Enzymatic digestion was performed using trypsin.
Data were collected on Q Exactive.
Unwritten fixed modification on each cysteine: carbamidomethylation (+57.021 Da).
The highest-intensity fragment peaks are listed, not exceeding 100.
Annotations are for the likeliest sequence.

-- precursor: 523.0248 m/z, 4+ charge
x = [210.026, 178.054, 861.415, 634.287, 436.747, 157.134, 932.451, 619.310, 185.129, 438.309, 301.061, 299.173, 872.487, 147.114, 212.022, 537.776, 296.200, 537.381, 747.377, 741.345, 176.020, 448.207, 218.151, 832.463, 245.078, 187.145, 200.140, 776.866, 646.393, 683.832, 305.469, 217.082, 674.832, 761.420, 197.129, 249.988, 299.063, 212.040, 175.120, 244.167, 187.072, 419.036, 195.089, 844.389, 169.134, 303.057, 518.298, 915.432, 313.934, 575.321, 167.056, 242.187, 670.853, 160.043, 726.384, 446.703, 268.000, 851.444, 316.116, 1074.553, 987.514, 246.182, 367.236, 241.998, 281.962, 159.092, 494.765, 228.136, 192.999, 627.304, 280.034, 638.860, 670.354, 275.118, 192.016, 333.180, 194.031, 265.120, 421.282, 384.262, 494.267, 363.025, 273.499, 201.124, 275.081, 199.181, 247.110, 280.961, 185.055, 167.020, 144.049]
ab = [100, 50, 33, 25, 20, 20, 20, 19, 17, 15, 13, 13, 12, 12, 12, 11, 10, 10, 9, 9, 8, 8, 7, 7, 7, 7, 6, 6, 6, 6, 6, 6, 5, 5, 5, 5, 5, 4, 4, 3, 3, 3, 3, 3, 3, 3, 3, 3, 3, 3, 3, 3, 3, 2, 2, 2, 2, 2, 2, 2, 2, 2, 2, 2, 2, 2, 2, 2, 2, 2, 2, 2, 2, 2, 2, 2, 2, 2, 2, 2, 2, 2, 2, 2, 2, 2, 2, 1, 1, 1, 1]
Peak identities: 147.114 = y1, 246.182 = y2, 518.298 = y6, 646.393 = y7, 872.487 = y9, 436.747 = y9(2+), 987.514 = y10, 494.267 = y10(2+), 1074.553 = y11, 537.776 = y11(2+), 619.310 = y12(2+), 683.832 = y13(2+), 741.345 = y14(2+), 776.866 = y15(2+), 242.187 = b2, 438.309 = b4, 537.381 = b5, 674.832 = y13-H2O(2+), 421.282 = b4-NH3, 296.200 = b6-NH3(2+), 228.136 = int GAV, 316.116 = int ADE, 367.236 = int PVVA, 494.765 = y10(2+) 13C
Possible peptides: {"KIPVVADEYSDPEKGSGAVK": "99%"}
Mods: none
Elemental formula: C92H149N23O32
Precursor mass error: -1.8 ppm
Matched intensity: 25%
Backbone bonds with an ion: 13 of 19
Residues the ladder does not order: K1-I2, P3-V4, P12-E13, G15-A18